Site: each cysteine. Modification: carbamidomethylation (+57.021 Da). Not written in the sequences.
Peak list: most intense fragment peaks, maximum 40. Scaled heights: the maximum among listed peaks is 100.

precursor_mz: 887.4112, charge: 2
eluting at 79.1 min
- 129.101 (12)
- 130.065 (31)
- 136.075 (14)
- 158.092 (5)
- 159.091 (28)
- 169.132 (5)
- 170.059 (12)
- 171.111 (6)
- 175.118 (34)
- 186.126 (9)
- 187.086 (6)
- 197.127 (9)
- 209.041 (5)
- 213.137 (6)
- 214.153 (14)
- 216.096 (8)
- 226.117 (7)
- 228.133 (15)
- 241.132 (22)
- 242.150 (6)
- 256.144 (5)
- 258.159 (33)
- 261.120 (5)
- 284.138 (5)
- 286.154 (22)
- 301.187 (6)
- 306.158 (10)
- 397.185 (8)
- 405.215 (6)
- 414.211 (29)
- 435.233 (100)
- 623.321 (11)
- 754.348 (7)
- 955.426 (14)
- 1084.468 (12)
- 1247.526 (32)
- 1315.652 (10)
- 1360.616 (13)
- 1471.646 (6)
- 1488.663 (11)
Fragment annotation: {"y1": 175.12, "y3": 435.23, "y6": 754.35, "y8": 955.43, "y9": 1084.47, "y10": 1247.53, "y11": 1360.62, "y12": 1488.66, "b2": 286.15, "b3": 414.21, "y1-NH3": 158.09, "y12-NH3": 1471.65, "b3-NH3": 397.19, "a2": 258.16, "QI-CO internal": 214.15, "VQ internal": 228.13, "QI internal": 242.15, "PY internal": 261.12, "imm. Y": 136.08, "imm. W": 159.09}
Best hit: WVQIYESNFGDPYR
Match probability: 99%
PTMs: none | Molecular formula: C83H112N20O24 | Share of listed intensity explained: 68% | Specificity: one end was not made by the enzyme | Residues whose order the peaks leave open: W1-V2, S7-N8, F9-D11, P12-Y13

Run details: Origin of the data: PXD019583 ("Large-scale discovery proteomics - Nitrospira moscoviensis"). The biological source of the sample is Nitrospira moscoviensis. Experimental condition: run type: fraction series; strain: M-1; genome: NZ_CP011801.1; material: cells; medium: NOB mineral salts medium with nitrite; setting: membrane bioreactor, steady state; extract: soluble protein fraction, high pH reversed-phase fractionated; fraction: high pH fraction 6. Enzyme: trypsin. Spectrometer: Q Exactive.